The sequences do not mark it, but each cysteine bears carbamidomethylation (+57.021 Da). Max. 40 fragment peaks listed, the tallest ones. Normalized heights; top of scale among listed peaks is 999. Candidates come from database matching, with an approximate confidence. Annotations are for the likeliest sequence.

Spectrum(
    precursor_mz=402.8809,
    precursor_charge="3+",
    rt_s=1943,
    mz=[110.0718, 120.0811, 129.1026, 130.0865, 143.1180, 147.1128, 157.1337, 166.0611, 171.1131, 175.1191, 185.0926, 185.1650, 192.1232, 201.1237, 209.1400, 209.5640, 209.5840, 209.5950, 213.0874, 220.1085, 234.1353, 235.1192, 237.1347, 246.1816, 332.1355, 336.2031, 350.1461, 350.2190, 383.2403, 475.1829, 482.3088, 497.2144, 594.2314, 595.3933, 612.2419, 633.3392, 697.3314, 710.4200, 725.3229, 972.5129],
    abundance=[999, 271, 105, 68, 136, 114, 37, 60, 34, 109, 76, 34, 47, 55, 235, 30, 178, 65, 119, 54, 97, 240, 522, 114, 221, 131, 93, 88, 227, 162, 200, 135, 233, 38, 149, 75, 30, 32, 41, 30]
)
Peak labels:
147.1128	y_1 +K
246.1816	y_2 +V
383.2403	y_3 +H
192.1232	y_3²⁺
482.3088	y_4 +V
595.3933	y_5 +I
710.4200	y_6 +D
972.5129	y_8 +DF
235.1192	b_2 +HP
350.1461	b_3 +D
497.2144	b_4 +F
612.2419	b_5 +D
725.3229	b_6 +I
129.1026	y_1-H2O
130.0865	y_1-NH3
332.1355	b_3-H2O
594.2314	b_5-H2O
697.3314	a_6
185.0926	internal PD-CO
209.1400	internal VH-CO
213.0874	internal PD
237.1347	internal VH
336.2031	internal VHV
350.2190	internal IVH
475.1829	internal PDFD
110.0718	immonium H
120.0811	immonium F
Peptide call: HPDFDIVHVK
Conf.: 99%
Elemental formula: C56H83N15O15 | Theoretical neutral mass: 1205.6193 Da | Matched intensity: 83% | Cleavages seen: 8 of 9 | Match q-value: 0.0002 | Neutral mass: 1205.621 Da | Order not fixed by the main ion series: H1-P2

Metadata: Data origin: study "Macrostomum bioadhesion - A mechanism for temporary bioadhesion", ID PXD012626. The sample was sourced from Macrostomum lignano. Sample conditions: strain: DV1; material: tail tissue; extract: deglycosylated. Protein digestion was performed with trypsin. The peptide ions were fragmented by HCD; the mass spectrometer was Q Exactive.